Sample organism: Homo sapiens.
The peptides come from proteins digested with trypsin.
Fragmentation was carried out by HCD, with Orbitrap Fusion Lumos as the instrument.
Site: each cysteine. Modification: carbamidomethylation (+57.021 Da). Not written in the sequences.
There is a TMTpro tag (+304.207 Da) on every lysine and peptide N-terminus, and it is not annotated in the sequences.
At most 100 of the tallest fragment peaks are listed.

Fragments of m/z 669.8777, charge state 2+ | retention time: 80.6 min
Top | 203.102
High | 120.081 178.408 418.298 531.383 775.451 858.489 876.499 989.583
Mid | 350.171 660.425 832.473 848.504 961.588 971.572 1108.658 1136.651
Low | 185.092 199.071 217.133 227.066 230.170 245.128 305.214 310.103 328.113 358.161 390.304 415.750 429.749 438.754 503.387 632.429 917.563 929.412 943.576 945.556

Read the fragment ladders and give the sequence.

The precursor is at m/z 669.8777, its charge is 2+, and its neutral mass is 1337.741 Da.

We read the b series from the N-terminus, starting from a proton (1.007):
b1 418.298: +417.291 = L/I with the terminal +304.21
b2 531.383: +113.085 = L/I
b3 660.425: +129.042 = E
b4 775.451: +115.026 = D
b5 876.499: +101.048 = T
b6 989.583: +113.084 = L/I
b7 1136.651: +147.068 = F
Gap from the last b ion to MH+ - H2O: 184.09 = perhaps P + S (order unknown)

So far the sequence reads LLEDTLF[184.09 Da], with masses in place of the unread parts. I and L are not distinguished.

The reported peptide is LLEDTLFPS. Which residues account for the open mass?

184.09 = PS (calculated 184.085)
The peptide's calculated mass is 1337.740 Da.

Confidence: secure, 99%
Peaks accounted for:
imm. F 120.081
y(2)-H2O 185.092
y(2) 203.102
int. FP-CO 217.133
int. FP 245.128
whole tag 305.214
y(3) 350.171
int. LED 358.161
a(1) 390.304
b(1) 418.298
a(2) 503.387
b(2) 531.383
a(3) 632.429
b(3) 660.425
b(4) 775.451
a(5) 848.504
b(5)-H2O 858.489
b(5) 876.499
a(6) 961.588
b(6)-H2O 971.572
b(6) 989.583
a(7) 1108.658
b(7) 1136.651